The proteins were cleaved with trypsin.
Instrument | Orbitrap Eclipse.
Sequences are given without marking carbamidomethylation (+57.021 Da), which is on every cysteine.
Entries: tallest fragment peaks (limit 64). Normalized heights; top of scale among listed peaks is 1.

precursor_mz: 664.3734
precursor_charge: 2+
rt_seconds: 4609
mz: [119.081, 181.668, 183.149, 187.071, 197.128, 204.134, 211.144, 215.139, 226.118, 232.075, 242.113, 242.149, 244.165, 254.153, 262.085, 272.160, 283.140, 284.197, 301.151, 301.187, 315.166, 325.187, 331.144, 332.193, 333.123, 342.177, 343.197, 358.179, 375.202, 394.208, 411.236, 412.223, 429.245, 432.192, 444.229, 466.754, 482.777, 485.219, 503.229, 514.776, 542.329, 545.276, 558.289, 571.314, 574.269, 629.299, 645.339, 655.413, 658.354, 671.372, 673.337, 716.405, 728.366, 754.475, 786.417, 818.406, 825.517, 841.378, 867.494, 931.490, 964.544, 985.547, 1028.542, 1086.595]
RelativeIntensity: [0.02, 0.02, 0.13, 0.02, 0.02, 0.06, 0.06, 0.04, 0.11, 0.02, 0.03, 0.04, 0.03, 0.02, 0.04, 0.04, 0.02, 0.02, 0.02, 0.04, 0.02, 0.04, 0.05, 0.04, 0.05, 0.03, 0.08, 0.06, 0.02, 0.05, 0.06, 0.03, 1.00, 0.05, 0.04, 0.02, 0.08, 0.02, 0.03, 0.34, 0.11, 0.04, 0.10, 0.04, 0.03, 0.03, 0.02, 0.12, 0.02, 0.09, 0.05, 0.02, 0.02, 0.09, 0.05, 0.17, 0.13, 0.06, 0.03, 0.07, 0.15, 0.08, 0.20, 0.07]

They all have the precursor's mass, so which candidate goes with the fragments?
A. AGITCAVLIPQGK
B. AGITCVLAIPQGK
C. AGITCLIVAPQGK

A
Looking at matched b and y ions, we get 15 for A, 11 for B and 9 for C.

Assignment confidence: 99%
Matched peaks: 204.13 -> y2, 332.19 -> y3, 429.25 -> y4, 542.33 -> y5, 655.41 -> y6, 754.48 -> y7, 825.52 -> y8, 985.55 -> y9, 1086.60 -> y10, 242.15 -> b3, 343.20 -> b4, 503.23 -> b5, 574.27 -> b6, 673.34 -> b7, 786.42 -> b8, 315.17 -> y3-NH3, 411.24 -> y4-H2O, 412.22 -> y4-NH3, 325.19 -> b4-H2O, 485.22 -> b5-H2O, 645.34 -> a7, 183.15 -> internal IP-CO, 197.13 -> internal IT-H2O, 211.14 -> internal IP, 215.14 -> internal IT, 226.12 -> internal PQ, 232.08 -> internal CA, 262.09 -> internal TC, 272.16 -> internal GIT, 283.14 -> internal PQG, 284.20 -> internal AVL, 331.14 -> internal CAV, 333.12 -> internal TCA, 432.19 -> internal GITC, 444.23 -> internal CAVL
Probably mixed in: ADIPIM[Oxidation]LGAEGPK, charge 2, m/z 664.35; its peaks: 187.07 -> b2, 244.17 -> y2, 301.19 -> y3, 558.29 -> y6, 671.37 -> y7, 818.41 -> y8, 931.49 -> y9, 1028.54 -> y10